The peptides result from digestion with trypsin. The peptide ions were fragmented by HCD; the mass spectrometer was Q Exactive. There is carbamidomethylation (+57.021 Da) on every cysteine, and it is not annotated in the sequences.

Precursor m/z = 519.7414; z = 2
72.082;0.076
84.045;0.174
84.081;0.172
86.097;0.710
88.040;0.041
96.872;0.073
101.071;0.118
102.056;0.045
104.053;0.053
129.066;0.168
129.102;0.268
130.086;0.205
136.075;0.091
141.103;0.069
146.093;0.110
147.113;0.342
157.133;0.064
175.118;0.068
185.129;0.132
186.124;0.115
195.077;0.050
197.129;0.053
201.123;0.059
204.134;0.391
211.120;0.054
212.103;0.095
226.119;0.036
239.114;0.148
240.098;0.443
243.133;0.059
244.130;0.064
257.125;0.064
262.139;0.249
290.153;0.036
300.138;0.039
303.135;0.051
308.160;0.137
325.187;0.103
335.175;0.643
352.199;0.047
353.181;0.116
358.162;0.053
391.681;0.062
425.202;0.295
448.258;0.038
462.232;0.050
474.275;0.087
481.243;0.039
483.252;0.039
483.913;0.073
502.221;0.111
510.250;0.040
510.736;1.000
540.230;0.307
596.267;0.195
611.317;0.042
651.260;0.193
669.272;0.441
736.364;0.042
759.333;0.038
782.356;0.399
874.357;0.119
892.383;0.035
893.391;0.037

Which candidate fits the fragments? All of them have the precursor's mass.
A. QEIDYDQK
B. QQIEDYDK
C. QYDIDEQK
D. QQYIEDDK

Which one? B, QQIEDYDK. b and y ions with a match: 2 for A, 8 for B, 2 for C and 6 for D.

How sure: secure
Peaks accounted for: y1 147.113, y2 262.139, y3 425.202, y4 540.230, y5 669.272, y6 782.356, y6++ 391.681, b2 257.125, y1-H2O 129.102, y1-NH3 130.086, y2-H2O 244.130, y5-H2O 651.260, y7-NH3 893.391, b2-H2O 239.114, b2-NH3 240.098, b3-H2O 352.199, b3-NH3 353.181, b4-H2O 481.243, b5-H2O 596.267, b6-H2O 759.333, b7-H2O 874.357, a1 101.071, precursor-H2O++ 510.736, IE internal 243.133, IED internal 358.162, immonium E-H2O 84.045, immonium K-NH3 84.081, immonium L/I 86.097, immonium D 88.040, immonium E 102.056, immonium Y 136.075